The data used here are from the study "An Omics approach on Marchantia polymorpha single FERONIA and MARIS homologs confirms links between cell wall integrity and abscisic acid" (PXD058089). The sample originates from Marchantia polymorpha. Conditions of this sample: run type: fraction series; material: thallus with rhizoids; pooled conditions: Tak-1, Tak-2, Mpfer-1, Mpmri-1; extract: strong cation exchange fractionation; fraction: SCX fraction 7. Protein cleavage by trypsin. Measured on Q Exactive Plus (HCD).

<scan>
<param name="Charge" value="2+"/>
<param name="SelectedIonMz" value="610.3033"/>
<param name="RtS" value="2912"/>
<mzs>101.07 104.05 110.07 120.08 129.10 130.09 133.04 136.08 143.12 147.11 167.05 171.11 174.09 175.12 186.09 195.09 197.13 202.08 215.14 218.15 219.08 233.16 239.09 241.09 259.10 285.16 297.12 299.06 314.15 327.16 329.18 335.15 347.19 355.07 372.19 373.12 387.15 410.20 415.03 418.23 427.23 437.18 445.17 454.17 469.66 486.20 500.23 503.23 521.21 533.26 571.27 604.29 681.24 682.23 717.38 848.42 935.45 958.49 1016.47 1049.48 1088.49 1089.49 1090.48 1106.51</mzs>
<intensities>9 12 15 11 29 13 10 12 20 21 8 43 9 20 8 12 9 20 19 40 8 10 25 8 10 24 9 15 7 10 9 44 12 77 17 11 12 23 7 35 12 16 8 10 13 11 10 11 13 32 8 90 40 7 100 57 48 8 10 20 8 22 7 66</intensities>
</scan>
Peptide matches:
  IGNSMIADAEAK (very strong)
Precursor error: +0.5 ppm
Protein: Cysteine synthase (AXG93_4510s1100, A0A176WGR1)
Location: 231-242
Organism: Marchantia polymorpha
Observed mass: 1218.592 Da
Order not fixed by the main ion series: none
Fragment annotation: 104.05 = imm. M | 129.10 = y1-H2O+ | 130.09 = y1-NH3+ | 143.12 = a2+ | 147.11 = y1+ | 171.11 = b2+ | 174.09 = internal NS-CO | 202.08 = internal NS | 218.15 = y2+ | 219.08 = internal SM | 241.09 = internal GNS-H2O | 259.10 = internal GNS | 285.16 = b3+ | 329.18 = y3-H2O+ | 347.19 = y3+ | 372.19 = b4+ | 387.15 = internal ADAE | 418.23 = y4+ | 486.20 = b5-NH3+ | 503.23 = b5+ | 533.26 = y5+ | 604.29 = y6+ | 717.38 = y7+ | 848.42 = y8+ | 935.45 = y9+ | 1088.49 = y11-H2O+ | 1089.49 = y11-NH3+ | 1106.51 = y11+